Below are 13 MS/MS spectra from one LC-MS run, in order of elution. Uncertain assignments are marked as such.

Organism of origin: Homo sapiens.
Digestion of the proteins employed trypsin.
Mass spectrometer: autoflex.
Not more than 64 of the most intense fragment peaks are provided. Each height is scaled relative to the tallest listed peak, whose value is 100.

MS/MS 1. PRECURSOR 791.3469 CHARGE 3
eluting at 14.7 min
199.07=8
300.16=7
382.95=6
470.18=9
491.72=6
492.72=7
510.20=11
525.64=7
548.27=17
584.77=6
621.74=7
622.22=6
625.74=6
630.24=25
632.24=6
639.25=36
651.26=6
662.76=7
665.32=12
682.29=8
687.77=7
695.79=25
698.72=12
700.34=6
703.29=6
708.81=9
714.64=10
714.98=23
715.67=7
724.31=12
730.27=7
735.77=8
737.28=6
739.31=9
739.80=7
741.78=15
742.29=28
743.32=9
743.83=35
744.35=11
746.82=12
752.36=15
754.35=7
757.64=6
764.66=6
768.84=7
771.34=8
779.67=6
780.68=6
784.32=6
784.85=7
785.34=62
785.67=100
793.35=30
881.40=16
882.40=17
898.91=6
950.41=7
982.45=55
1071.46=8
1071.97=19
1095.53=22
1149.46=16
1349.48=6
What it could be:
  ETTC(cam)SKES(-h2o)NEELTESC(cam)ETKK (unlikely)
Annotated peaks:
| m/z | ion |
|---|---|
| 785.67 | prec-NH3 3+ |
| 785.34 | prec-H2O 3+ |
| 982.45 | y8 |
| 639.25 | b11 2+ |
| 695.79 | b12 2+ |
| 630.24 | b11-H2O 2+ |
| 714.98 | y18 3+ M+1 |
| 1095.53 | y9 |
| 1071.97 | y18 2+ M+1 |
| 548.27 | y9 2+ |
| 881.40 | y7 |
| 752.36 | y6 |
| 665.32 | y5 |
| 510.20 | b9 2+ |
| 714.64 | y18 3+ |
| 1071.46 | y18 2+ |
| 199.07 | internal ES(-h2o) |
| 768.84 | y13 2+ |
| 491.72 | y8 2+ |

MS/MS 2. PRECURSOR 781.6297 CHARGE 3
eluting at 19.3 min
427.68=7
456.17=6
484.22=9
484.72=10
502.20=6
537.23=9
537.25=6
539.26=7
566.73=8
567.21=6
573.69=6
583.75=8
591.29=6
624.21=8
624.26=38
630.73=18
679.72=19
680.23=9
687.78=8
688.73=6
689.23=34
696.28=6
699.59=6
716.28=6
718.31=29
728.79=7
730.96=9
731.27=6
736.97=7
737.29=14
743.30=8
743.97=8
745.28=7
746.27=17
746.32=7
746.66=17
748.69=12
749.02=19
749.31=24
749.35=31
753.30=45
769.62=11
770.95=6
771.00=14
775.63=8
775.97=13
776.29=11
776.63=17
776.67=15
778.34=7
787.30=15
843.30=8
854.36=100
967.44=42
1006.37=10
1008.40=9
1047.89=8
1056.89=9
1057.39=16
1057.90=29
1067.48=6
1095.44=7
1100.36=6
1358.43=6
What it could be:
  ET(ph)TC(cam)SKESN(deam)EELTESC(cam)ETK (probable)
Annotated peaks:
| m/z | ion |
|---|---|
| 854.36 | y7 |
| 753.30 | y6 |
| 967.44 | y8 |
| 624.26 | y5 |
| 679.72 | b11-H2O 2+ |
| 787.30 | b13-NH3 2+ |
| 775.97 | prec-NH3 3+ |
| 484.72 | y8 2+ M+1 |
| 537.23 | y4 |
| 680.23 | b11-NH3 2+ |
| 484.22 | y8 2+ |
| 1008.40 | y17-NH3 2+ |
| 624.21 | b10 2+ |
| 775.63 | prec-H2O 3+ |
| 745.28 | b12 2+ |
| 427.68 | y7 2+ |
| 1100.36 | b9-H2O |
| 1358.43 | b11-H2O |
| 688.73 | b11 2+ |
| 696.28 | b12-H3PO4 2+ |

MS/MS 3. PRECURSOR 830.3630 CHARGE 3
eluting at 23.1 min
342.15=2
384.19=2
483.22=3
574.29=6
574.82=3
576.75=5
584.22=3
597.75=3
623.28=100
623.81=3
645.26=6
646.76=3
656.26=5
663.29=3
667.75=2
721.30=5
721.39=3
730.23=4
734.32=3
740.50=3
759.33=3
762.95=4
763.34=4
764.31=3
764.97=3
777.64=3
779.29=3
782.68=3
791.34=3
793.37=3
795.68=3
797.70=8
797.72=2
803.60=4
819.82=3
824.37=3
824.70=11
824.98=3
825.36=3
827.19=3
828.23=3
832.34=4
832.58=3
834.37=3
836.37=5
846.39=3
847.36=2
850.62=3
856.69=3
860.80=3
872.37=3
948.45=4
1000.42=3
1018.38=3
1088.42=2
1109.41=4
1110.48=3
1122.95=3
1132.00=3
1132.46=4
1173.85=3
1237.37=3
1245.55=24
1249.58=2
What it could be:
  KPDGVKESTES(ph)SN(deam)TTIEDEDVK (unlikely)
  KPDGVKESTESS(ph)NTTIEDEDVK picked at isotope +1 (unlikely)
  KPDGVKESTES(ph)SNTTIEDEDVK picked at isotope +1 (unlikely)
Annotated peaks (top candidate):
| m/z | ion |
|---|---|
| 824.70 | prec-NH3 3+ |
| 797.70 | prec-H3PO4 3+ |
| 948.45 | y8 |
| 1132.46 | y20 2+ |
| 1000.42 | b18 2+ |
| 734.32 | y6 |
| 663.29 | b12 2+ |
| 824.37 | prec-H2O 3+ |
| 1132.00 | y21-H3PO4 2+ |

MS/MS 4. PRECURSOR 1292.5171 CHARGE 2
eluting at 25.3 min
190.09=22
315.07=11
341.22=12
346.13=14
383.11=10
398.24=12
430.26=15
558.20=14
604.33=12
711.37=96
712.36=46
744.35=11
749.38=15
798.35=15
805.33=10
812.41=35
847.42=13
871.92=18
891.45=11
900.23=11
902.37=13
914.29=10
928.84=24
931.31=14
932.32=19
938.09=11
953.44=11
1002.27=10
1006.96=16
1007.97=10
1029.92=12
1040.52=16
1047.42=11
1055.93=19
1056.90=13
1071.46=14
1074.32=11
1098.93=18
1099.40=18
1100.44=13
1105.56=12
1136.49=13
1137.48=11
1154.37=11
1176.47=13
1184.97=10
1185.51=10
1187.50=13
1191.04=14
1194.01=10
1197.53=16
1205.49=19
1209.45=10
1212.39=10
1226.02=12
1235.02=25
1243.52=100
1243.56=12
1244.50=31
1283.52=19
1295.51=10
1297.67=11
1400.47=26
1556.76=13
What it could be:
  SEEET(ph)EDEEEEKEVTPESGPPK (possible)
  S(ph)EEETEDEEEEKEVTPESGPPK (possible)
The fragments leave the site open.
Annotated peaks (top candidate):
| m/z | ion |
|---|---|
| 1243.52 | prec-H3PO4 2+ |
| 711.37 | y7 |
| 812.41 | y8 |
| 928.84 | b15-NH3 2+ |
| 1283.52 | prec-H2O 2+ |
| 1040.52 | y10 |
| 558.20 | b5-H3PO4 |
| 931.31 | b8-H3PO4 |
| 346.13 | b3 |
| 398.24 | y4 |
| 341.22 | y3 |
| 900.23 | b7 |
| 1297.67 | y12 |

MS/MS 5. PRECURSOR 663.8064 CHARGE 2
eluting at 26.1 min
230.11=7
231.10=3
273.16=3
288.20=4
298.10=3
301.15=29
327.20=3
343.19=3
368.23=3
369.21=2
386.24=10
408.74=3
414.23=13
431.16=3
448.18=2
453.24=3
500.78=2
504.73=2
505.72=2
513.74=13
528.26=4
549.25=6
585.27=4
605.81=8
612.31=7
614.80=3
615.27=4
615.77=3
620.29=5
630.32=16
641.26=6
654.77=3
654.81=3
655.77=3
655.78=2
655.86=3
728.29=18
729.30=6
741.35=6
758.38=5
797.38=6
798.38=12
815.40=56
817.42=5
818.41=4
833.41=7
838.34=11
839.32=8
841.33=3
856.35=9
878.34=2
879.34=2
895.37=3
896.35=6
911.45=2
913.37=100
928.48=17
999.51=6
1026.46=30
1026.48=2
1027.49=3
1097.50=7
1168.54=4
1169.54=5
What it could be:
  SAAAIGQSS(ph)GELR (probable)
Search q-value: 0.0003; Cleavage: one end was not made by the enzyme
Annotated peaks:
| m/z | ion |
|---|---|
| 913.37 | y8 |
| 815.40 | y8-H3PO4 |
| 1026.46 | y9 |
| 301.15 | b4 |
| 728.29 | y6 |
| 928.48 | y9-H3PO4 |
| 630.32 | y6-H3PO4 |
| 513.74 | y9 2+ |
| 414.23 | b5 |
| 838.34 | y7-H2O |
| 386.24 | a5 |
| 856.35 | y7 |
| 839.32 | y7-NH3 |
| 230.11 | b3 |
| 1097.50 | y10 |
| 896.35 | y8-NH3 |
| 999.51 | y10-H3PO4 |
| 641.26 | y5 |
| 549.25 | y10 2+ |
| 758.38 | y7-H3PO4 |
| 620.29 | y12 2+ |
| 1169.54 | y11 M+1 |
| 1168.54 | y11 |
| 288.20 | y2 |
| 895.37 | y8-H2O |
| 327.20 | internal AAAI |
| 654.81 | prec-H2O 2+ |
| 453.24 | b6-H2O |
| 504.73 | y9-H2O 2+ |
| 448.18 | y8-H2O 2+ |

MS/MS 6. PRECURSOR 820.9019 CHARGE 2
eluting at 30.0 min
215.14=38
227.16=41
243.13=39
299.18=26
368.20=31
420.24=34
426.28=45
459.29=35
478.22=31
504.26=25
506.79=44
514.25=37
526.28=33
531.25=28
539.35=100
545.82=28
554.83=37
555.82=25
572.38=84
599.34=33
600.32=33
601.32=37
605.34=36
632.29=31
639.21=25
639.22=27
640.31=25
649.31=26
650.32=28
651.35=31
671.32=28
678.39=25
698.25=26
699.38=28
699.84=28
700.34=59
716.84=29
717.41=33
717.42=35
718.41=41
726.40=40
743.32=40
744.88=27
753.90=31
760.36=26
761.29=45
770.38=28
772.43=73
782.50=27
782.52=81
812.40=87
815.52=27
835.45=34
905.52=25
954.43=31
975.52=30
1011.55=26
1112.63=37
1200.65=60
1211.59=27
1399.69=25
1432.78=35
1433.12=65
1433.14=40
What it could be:
  ELTSTC(cam)S(ph)PIISKPK (probable)
Annotated peaks:
| m/z | ion |
|---|---|
| 539.35 | internal PIISK |
| 812.40 | prec-NH3 2+ |
| 572.38 | y5 |
| 782.52 | y7 |
| 426.28 | y8-H3PO4 2+ |
| 243.13 | b2 |
| 215.14 | a2 |
| 1112.63 | y10-H3PO4 |
| 514.25 | b5-H2O |
| 459.29 | y4 |
| 600.32 | y11-H3PO4 2+ |
| 699.84 | y12 2+ |
| 649.31 | y11 2+ |
| 1011.55 | y9-H3PO4 |
| 640.31 | y11-H2O 2+ |

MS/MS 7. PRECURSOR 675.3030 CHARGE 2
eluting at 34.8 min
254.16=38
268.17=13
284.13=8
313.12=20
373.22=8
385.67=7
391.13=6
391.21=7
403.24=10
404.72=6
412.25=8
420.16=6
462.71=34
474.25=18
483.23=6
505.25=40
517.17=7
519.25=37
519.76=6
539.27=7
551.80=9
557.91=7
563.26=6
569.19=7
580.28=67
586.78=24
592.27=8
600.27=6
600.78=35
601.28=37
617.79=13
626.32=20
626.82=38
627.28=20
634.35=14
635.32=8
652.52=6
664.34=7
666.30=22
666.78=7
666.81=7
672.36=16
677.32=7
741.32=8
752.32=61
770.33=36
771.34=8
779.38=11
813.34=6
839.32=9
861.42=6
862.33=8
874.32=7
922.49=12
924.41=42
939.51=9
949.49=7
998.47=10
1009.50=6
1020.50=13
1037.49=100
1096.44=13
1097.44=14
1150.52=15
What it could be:
  RPHT(ph)PTPGIYM (confident)
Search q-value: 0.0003; Cleavage: one end was not made by the enzyme
Annotated peaks:
| m/z | ion |
|---|---|
| 1037.49 | b9 |
| 580.28 | y5 |
| 752.32 | b6-H2O |
| 924.41 | b8 |
| 254.16 | b2 |
| 519.25 | b9 2+ |
| 601.28 | b10 2+ M+1 |
| 770.33 | b6 |
| 600.78 | b10 2+ |
| 462.71 | b8 2+ |
| 666.30 | prec-H2O 2+ |
| 626.32 | prec-H3PO4 2+ |
| 313.12 | y2 |
| 474.25 | b4-H3PO4 |
| 672.36 | b6-H3PO4 |
| 1097.44 | y9 M+1 |
| 268.17 | internal PGI |
| 1096.44 | y9 |
| 998.47 | y9-H3PO4 |
| 939.51 | b9-H3PO4 |
| 551.80 | b10-H3PO4 2+ |
| 592.27 | b10-NH3 2+ |
| 666.78 | prec-NH3 2+ |
| 385.67 | b6 2+ |
| 483.23 | y4 |
| 861.42 | y8-H3PO4 |
| 1009.50 | a9 |

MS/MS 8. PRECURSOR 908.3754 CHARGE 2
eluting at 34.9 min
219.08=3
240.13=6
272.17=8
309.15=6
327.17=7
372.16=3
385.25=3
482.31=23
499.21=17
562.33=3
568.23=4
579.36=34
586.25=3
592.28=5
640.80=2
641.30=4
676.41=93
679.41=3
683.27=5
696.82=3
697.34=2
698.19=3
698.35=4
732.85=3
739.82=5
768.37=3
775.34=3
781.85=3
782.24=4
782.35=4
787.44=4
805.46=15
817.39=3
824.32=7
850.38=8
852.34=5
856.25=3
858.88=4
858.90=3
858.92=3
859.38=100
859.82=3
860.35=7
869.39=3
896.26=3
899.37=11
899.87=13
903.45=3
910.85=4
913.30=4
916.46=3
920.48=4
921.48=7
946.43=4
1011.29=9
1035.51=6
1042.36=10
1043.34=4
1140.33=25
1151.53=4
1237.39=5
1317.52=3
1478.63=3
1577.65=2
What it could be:
  PAASGDS(ph)DDDEPPPLPR (confident)
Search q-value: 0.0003; Cleavage: one end was not made by the enzyme
Annotated peaks:
| m/z | ion |
|---|---|
| 859.38 | prec-H3PO4 2+ |
| 676.41 | y6 |
| 579.36 | y5 |
| 1140.33 | b11 |
| 482.31 | y4 |
| 499.21 | b6 |
| 805.46 | y7 |
| 899.87 | prec-H2O 2+ M+1 |
| 899.37 | prec-H2O 2+ |
| 1042.36 | b11-H3PO4 |
| 1011.29 | b10 |
| 272.17 | y2 |
| 327.17 | b4 |
| 824.32 | y15 2+ |
| 1035.51 | y9 |
| 309.15 | b4-H2O |
| 240.13 | b3 |
| 1237.39 | b12 |
| 739.82 | y14-H3PO4 2+ |
| 683.27 | b8-H3PO4 |
| 568.23 | b7-H3PO4 |
| 913.30 | b10-H3PO4 |
| 787.44 | y7-H2O |
| 920.48 | y8 |
| 385.25 | y3 |
| 775.34 | y15-H3PO4 2+ |
| 903.45 | y8-NH3 |
| 562.33 | y5-NH3 |
| 896.26 | b9 |
| 1478.63 | y14-H3PO4 |
| 1317.52 | y11 |

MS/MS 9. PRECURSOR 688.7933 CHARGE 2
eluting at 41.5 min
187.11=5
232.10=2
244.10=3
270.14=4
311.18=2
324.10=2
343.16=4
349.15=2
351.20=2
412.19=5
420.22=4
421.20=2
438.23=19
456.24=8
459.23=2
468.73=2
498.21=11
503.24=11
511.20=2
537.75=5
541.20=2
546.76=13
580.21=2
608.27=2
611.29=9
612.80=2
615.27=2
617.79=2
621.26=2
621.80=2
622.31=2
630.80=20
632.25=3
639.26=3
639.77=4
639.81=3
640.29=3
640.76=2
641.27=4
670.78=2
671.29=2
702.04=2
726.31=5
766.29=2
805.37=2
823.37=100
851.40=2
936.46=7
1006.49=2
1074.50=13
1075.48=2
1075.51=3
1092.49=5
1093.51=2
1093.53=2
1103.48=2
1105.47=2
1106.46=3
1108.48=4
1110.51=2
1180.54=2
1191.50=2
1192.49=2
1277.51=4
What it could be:
  VSSS(ph)LPDIC(cam)YR (probable)
  VSS(ph)SLPDIC(cam)YR (unlikely)
The fragments leave the site open.
Cleavage: one end was not made by the enzyme
Annotated peaks (top candidate):
| m/z | ion |
|---|---|
| 823.37 | y6 |
| 546.76 | y9-H3PO4 2+ |
| 503.24 | y8-H3PO4 2+ |
| 498.21 | y3 |
| 611.29 | y4 |
| 456.24 | b5-H3PO4 |
| 936.46 | y7 |
| 412.19 | y6 2+ |
| 726.31 | y5 |
| 1092.49 | y9-H3PO4 |
| 187.11 | b2 |
| 1277.51 | y10 |
| 639.77 | y10 2+ M+1 |
| 343.16 | b4-H3PO4 |
| 639.81 | prec-H3PO4 2+ |
| 639.26 | y10 2+ |
| 805.37 | y6-H2O |
| 468.73 | y7 2+ |
| 766.29 | b7 |
| 324.10 | internal C(cam)Y |

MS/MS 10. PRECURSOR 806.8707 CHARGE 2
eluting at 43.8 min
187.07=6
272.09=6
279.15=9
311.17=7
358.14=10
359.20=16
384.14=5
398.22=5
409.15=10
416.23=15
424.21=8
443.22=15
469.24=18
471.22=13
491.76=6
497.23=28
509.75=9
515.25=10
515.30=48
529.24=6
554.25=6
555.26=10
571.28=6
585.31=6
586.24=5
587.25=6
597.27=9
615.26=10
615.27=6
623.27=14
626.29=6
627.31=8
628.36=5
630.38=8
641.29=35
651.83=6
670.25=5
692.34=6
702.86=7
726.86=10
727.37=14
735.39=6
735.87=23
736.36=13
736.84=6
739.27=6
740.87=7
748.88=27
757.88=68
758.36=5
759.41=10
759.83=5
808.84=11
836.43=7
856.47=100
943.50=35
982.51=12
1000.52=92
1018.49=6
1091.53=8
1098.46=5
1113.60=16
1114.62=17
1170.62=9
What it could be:
  TS(ph)SSGLGSPMIVGSPR (unlikely)
  TSS(ph)SGLGSPMIVGSPR (unlikely)
  TSSS(ph)GLGSPMIVGSPR (unlikely)
  T(ph)SSSGLGSPMIVGSPR (unlikely)
The fragments leave the site open.
Annotated peaks (top candidate):
| m/z | ion |
|---|---|
| 856.47 | y8 |
| 1000.52 | y10 |
| 757.88 | prec-H3PO4 2+ |
| 515.30 | y5 |
| 943.50 | y9 |
| 1114.62 | y11 M+1 |
| 359.20 | y3 |
| 1113.60 | y11 |
| 416.23 | y4 |
| 982.51 | y10-H2O |
| 515.25 | b6-H3PO4 |
| 759.41 | y7 |
| 1170.62 | y12 |
| 585.31 | internal PMIVGS |
| 491.76 | y10-H2O 2+ |
| 739.27 | b8-H2O |
| 670.25 | b7 |
| 1098.46 | b11 |
| 398.22 | y4-H2O |

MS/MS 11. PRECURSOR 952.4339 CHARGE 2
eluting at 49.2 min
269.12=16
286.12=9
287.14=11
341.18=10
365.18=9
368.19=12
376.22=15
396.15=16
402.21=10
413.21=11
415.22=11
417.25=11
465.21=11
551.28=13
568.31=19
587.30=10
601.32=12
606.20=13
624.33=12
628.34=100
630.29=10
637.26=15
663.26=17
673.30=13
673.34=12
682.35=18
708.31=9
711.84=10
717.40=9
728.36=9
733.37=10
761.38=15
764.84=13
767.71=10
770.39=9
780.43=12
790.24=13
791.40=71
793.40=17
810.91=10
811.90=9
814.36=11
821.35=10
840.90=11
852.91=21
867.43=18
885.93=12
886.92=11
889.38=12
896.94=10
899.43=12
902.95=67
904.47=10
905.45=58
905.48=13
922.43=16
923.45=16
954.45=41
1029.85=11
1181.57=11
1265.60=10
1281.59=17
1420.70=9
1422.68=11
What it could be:
  ANTVLS(ph)GGTTMYPGIADR (probable)
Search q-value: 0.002; Cleavage: one end was not made by the enzyme
Annotated peaks:
| m/z | ion |
|---|---|
| 628.34 | y6 |
| 791.40 | y7 |
| 568.31 | b6-H3PO4 |
| 682.35 | b8-H3PO4 |
| 269.12 | b3-H2O |
| 922.43 | y8 |
| 368.19 | b4-H2O |
| 287.14 | b3 |
| 1181.57 | y11 |
| 810.91 | y16-H3PO4 2+ |
| 1420.70 | y14-H3PO4 |

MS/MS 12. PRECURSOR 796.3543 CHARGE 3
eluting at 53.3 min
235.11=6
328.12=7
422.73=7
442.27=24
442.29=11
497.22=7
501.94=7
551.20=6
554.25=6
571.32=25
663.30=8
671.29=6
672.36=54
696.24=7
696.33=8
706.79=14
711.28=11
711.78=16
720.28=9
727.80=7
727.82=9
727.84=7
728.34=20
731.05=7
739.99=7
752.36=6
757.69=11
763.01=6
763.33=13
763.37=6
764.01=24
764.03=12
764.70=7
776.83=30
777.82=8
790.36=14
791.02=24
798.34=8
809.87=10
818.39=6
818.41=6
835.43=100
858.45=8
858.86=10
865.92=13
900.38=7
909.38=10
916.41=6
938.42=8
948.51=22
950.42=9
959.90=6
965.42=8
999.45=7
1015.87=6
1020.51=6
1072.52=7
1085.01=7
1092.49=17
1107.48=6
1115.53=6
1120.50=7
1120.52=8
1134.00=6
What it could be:
  FGGEVS(ph)PHQDASFLYTEPLGR (probable)
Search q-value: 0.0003; Cleavage: one end was not made by the enzyme
Annotated peaks:
| m/z | ion |
|---|---|
| 835.43 | y7 |
| 672.36 | y6 |
| 776.83 | b14 2+ |
| 571.32 | y5 |
| 442.27 | y4 |
| 948.51 | y8 |
| 711.78 | b13-H2O 2+ M+1 |
| 790.36 | prec-H2O 3+ |
| 865.92 | y15 2+ |
| 711.28 | b13-H2O 2+ |
| 720.28 | b13 2+ |
| 900.38 | b16-NH3 2+ |
| 1120.50 | y20 2+ |
| 727.84 | b14-H3PO4 2+ |
| 818.41 | y7-NH3 |
| 671.29 | b13-H3PO4 2+ |
| 554.25 | b11-H3PO4 2+ |
| 1107.48 | b11-H3PO4 |
| 235.11 | internal SF |

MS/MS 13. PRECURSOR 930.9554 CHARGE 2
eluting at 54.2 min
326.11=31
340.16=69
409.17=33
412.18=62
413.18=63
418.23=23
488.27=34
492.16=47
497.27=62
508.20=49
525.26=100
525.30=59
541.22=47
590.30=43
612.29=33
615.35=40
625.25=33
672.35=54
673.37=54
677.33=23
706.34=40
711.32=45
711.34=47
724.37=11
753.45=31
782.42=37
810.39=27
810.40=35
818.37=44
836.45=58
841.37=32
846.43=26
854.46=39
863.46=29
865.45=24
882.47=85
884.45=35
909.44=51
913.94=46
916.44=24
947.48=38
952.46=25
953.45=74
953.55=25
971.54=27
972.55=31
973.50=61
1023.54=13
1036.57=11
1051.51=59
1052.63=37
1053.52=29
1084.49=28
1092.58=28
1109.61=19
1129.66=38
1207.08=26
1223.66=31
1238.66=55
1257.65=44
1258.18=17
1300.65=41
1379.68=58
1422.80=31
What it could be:
  PQDALEGVVLS(ph)PSLEAR (confident)
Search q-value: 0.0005
Annotated peaks:
| m/z | ion |
|---|---|
| 525.26 | b5 |
| 412.18 | b4 |
| 497.27 | a5 |
| 1051.51 | y9 |
| 1238.66 | y12-H3PO4 |
| 711.34 | b7 |
| 854.46 | y8-H3PO4 |
| 1052.63 | y10-H3PO4 |
| 810.40 | b8 |
| 488.27 | y4 |
| 1422.80 | y14-H3PO4 |
| 952.46 | y8 |
| 953.55 | y9-H3PO4 |
| 1109.61 | y11-H3PO4 |